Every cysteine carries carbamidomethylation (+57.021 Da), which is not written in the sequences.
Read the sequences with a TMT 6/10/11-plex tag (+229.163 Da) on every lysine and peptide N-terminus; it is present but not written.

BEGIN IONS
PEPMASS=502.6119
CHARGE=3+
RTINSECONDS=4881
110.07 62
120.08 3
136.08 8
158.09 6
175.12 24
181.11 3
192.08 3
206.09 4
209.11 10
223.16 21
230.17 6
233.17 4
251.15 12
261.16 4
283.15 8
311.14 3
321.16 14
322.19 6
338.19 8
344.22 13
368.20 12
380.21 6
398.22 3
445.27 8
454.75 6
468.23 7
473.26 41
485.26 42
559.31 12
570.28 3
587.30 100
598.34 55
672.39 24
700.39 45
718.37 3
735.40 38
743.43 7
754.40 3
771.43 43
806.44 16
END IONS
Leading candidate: NENLAHIFYR - secure, 99%
Chemical formula: C66[13C]4H105N18[15N]O18 | Monoisotopic mass: 1504.7990 Da | Error: +9.9 ppm | Bonds covered: 9 of 9 | Protein: Putative transcriptional regulator (Dhaf_4703, B8FXU7) | Organism: Desulfitobacterium hafniense | Measured neutral mass: 1504.814 Da | Residues the ladder does not order: none
Explained peaks: imm H at 110.07, imm F at 120.08, imm Y at 136.08, y1-NH3+ at 158.09, y1+ at 175.12, internal AH-CO at 181.11, internal AH at 209.11, internal HI-CO at 223.16, tag ion at 230.17, internal IF-CO at 233.17, internal HI at 251.15, internal IF at 261.16, internal FY-CO at 283.15, internal FY at 311.14, y2-NH3+ at 321.16, internal LAH at 322.19, y2+ at 338.19, b1+ at 344.22, y5++ at 368.20, internal HIF at 398.22, a2+ at 445.27, b6++ at 454.75, y3-NH3+ at 468.23, b2+ at 473.26, y3+ at 485.26, a3+ at 559.31, b3-NH3+ at 570.28, b3+ at 587.30, y4+ at 598.34, a4+ at 672.39, b4+ at 700.39, y5-NH3+ at 718.37, y5+ at 735.40, a5+ at 743.43, b5-NH3+ at 754.40, b5+ at 771.43, y6+ at 806.44

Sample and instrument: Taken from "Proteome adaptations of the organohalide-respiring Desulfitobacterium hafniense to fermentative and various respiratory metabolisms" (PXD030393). The sample was taken from Desulfitobacterium hafniense DCB-2. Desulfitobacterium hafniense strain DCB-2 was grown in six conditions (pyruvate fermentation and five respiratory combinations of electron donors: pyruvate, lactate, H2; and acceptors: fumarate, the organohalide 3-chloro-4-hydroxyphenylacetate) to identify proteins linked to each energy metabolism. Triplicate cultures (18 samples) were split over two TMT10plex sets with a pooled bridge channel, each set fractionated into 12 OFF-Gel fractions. The sample: strain: DCB-2; material: cells; extract: OFF-Gel peptide fraction; fraction: 10. Protease for the digest: trypsin. Instrument used: Orbitrap Fusion Lumos. Fragmentation used: HCD.